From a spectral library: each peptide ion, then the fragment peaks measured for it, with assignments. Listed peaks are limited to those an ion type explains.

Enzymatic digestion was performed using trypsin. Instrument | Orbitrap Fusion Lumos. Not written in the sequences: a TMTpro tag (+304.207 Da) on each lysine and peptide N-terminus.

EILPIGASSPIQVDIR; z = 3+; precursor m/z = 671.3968
m/z 211.143: 42 (int(LP))
m/z 268.166: 136 (int(PIG))
m/z 288.203: 310 (y2+)
m/z 305.214: 203 (tag ion)
m/z 339.203: 70 (int(PIQ))
m/z 420.751: 55 (y7++)
m/z 434.256: 143 (b1+)
m/z 519.345: 47 (a2+)
m/z 547.342: 410 (b2+)
m/z 553.296: 23 (int(PIQVD))
m/z 630.357: 99 (y5+)
m/z 632.430: 62 (a3+)
m/z 660.425: 1000 (b3+)
m/z 743.439: 39 (y6+)
m/z 840.492: 310 (y7+)
m/z 870.566: 45 (b5+)
m/z 927.526: 95 (y8+)
m/z 998.629: 34 (b7+)
m/z 1014.560: 124 (y9+)
m/z 1085.602: 27 (y10+)
m/z 1142.617: 186 (y11+)
m/z 1255.697: 37 (y12+)
Confidence: near certain, 99%

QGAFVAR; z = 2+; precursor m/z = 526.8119
m/z 175.119: 950 (y1+)
m/z 229.129: 162 (y2-NH3+)
m/z 246.156: 102 (y2+)
m/z 305.214: 197 (tag ion)
m/z 328.198: 86 (y3-NH3+)
m/z 345.223: 102 (y3+)
m/z 405.279: 89 (a1+)
m/z 433.273: 833 (b1+)
m/z 603.325: 139 (y6-NH3+)
m/z 620.350: 268 (y6+)
m/z 680.405: 199 (a4+)
m/z 708.398: 1000 (b4+)
m/z 779.470: 96 (a5+)
m/z 807.468: 397 (b5+)
Confidence: very likely, 90%

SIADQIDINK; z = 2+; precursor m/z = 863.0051
m/z 305.213: 275 (tag ion)
m/z 392.246: 496 (b1+)
m/z 451.321: 446 (y1+)
m/z 477.336: 107 (a2+)
m/z 487.319: 87 (b2-H2O+)
m/z 505.330: 308 (b2+)
m/z 565.363: 617 (y2+)
m/z 576.367: 367 (b3+)
m/z 678.447: 735 (y3+)
m/z 691.394: 944 (b4+)
m/z 793.473: 616 (y4+)
m/z 819.452: 489 (b5+)
m/z 853.996: 268 (precursor-H2O++)
m/z 906.563: 213 (y5+)
m/z 932.538: 373 (b6+)
m/z 1017.590: 154 (y6-NH3+)
m/z 1034.617: 409 (y6+)
m/z 1047.562: 1000 (b7+)
m/z 1149.649: 210 (y7+)
m/z 1160.643: 320 (b8+)
m/z 1220.678: 230 (y8+)
m/z 1274.689: 210 (b9+)
m/z 1333.759: 89 (y9+)
Confidence: near certain, 99%

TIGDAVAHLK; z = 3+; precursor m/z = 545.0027
m/z 305.214: 277 (tag ion)
m/z 351.235: 554 (y3++)
m/z 386.754: 180 (y4++)
m/z 406.262: 193 (b1+)
m/z 451.320: 952 (y1+)
m/z 519.344: 116 (b2+)
m/z 535.303: 111 (b8++)
m/z 564.404: 1000 (y2+)
m/z 691.393: 799 (b4+)
m/z 701.461: 403 (y3+)
m/z 762.432: 954 (b5+)
m/z 772.498: 213 (y4+)
m/z 833.504: 82 (a6+)
m/z 861.498: 400 (b6+)
Confidence: near certain, 99%

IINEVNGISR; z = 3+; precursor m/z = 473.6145
m/z 175.119: 210 (y1+)
m/z 226.082: 78 (int(NE-H2O))
m/z 244.093: 98 (int(NE))
m/z 245.124: 77 (y2-NH3+)
m/z 262.151: 154 (y2+)
m/z 285.156: 63 (int(NGI))
m/z 305.214: 128 (tag ion)
m/z 375.234: 43 (y3+)
m/z 390.303: 223 (a1+)
m/z 418.298: 1000 (b1+)
m/z 432.256: 269 (y4+)
m/z 528.284: 48 (y5-H2O+)
m/z 529.273: 189 (y5-NH3+)
m/z 531.383: 451 (b2+)
m/z 546.299: 981 (y5+)
m/z 645.366: 188 (y6+)
m/z 645.427: 511 (b3+)
m/z 746.472: 102 (a4+)
m/z 756.400: 45 (y7-H2O+)
m/z 757.447: 43 (b4-NH3+)
m/z 774.473: 383 (b4+)
m/z 888.454: 43 (y8+)
Confidence: near certain, 99%